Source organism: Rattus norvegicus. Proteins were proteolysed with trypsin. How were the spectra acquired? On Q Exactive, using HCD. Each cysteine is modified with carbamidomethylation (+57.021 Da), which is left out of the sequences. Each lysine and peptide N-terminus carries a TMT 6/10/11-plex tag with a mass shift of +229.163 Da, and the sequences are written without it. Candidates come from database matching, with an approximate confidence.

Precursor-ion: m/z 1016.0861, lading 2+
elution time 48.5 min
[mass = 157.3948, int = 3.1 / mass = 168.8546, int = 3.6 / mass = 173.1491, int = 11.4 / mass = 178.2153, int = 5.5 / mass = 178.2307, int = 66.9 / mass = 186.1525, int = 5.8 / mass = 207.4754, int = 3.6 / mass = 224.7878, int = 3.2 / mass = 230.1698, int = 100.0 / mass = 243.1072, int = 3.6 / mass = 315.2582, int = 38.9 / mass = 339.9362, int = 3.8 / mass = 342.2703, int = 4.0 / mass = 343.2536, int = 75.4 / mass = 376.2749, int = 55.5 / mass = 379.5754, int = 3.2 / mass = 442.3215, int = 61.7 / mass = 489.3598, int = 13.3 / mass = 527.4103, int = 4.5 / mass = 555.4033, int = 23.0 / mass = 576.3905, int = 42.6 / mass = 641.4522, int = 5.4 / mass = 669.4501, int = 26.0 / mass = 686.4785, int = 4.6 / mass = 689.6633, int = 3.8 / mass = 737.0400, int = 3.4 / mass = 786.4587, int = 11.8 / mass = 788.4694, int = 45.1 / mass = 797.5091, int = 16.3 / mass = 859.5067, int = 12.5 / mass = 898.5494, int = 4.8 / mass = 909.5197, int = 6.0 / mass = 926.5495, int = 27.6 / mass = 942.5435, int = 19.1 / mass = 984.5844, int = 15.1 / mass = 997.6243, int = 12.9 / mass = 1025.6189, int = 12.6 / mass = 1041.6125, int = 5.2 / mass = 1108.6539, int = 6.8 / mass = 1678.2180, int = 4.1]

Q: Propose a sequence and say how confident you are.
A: IVLNQEVM[Oxidation]APDSIK, probability 99%

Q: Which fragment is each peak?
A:
whole tag: 230.1698
int. NQ: 243.1072
a1: 315.2582
b1: 343.2536
y1: 376.2749
b2: 442.3215
y2: 489.3598
a3: 527.4103
b3: 555.4033
y3: 576.3905
a4: 641.4522
b4: 669.4501
y5: 788.4694
b5: 797.5091
y6: 859.5067
a6: 898.5494
b6-NH3: 909.5197
b6: 926.5495
y7-CH4SO: 942.5435
a7: 997.6243
b7: 1025.6189
y8-CH4SO: 1041.6125
b8-CH4SO: 1108.6539

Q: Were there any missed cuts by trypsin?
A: No site was missed.